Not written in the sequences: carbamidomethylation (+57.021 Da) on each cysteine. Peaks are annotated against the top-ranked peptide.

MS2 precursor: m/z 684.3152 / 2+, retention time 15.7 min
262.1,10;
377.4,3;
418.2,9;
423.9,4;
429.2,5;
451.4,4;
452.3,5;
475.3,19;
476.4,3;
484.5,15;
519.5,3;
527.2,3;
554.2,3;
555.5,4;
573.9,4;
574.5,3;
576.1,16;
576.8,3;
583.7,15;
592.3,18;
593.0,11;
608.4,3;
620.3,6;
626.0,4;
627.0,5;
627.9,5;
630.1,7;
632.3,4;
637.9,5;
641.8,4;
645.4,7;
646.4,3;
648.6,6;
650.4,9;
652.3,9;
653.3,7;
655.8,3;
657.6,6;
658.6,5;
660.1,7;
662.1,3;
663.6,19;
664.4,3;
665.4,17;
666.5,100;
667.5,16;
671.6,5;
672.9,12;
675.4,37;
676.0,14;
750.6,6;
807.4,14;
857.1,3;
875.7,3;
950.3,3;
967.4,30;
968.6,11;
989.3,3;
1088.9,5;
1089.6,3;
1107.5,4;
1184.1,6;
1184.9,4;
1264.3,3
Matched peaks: y2 (262.1), y4 (418.2), y5 (475.3), y6 (576.1), y7 (663.6), y8 (750.6), y9 (807.4), y10 (967.4), y10++ (484.5), y12++ (592.3), y7-H2O (645.4), b11-H2O (989.3), p-H2O++ (675.4), y5 isotope (476.4), y10 isotope (968.6)
Match: IASECGSSTGGVSR (99%)
Modifications: only the fixed ones; Molecular formula: C52H90N18O23S; Theoretical neutral mass: 1366.6147 Da; Error: +0.8 ppm; Bond coverage: 9 of 13; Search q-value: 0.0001; Order not shown by the fragments: I1-A2, S3-E4, G11-V12, S13-R14

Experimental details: Species of origin: Verticillium longisporum. Sample details: strain: Vl43; material: culture supernatant (exoproteome); medium: simulated xylem medium; time: 4 days in test medium after 4 days pre-culture. Proteins were subjected to digestion with trypsin. Fragmentation by CID; spectra measured on LTQ Orbitrap Velos. The fragment scans are low resolution (about ±0.5 m/z).